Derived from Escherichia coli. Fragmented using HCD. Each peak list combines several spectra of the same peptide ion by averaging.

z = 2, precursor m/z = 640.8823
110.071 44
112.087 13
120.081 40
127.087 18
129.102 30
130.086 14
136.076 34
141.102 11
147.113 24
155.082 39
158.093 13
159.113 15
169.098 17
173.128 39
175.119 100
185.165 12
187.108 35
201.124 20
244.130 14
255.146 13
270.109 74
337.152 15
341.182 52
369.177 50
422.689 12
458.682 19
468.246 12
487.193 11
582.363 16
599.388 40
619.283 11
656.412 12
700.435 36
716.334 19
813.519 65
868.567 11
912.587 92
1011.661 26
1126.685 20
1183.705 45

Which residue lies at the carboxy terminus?
It is arginine (R).

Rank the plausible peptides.
PGN[Deamidated]VVLTPTILR
Confidence: very strong

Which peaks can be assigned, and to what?
175.119 (y1 +R), 599.388 (y5), 700.435 (y6 +T), 813.519 (y7 +L), 912.587 (y8 +V), 1011.661 (y9 +V), 1126.685 (y10 +N[Deamidated]), 1183.705 (y11 +G), 155.082 (b2 +PG), 270.109 (b3 +N[Deamidated]), 369.177 (b4 +V), 468.246 (b5 +V), 158.093 (y1-NH3), 582.363 (y5-NH3), 127.087 (a2), 341.182 (a4), 112.087 (immonium R-NH3)

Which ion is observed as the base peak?
m/z 175.119 represents y1, namely the last residue (R), charge 1+.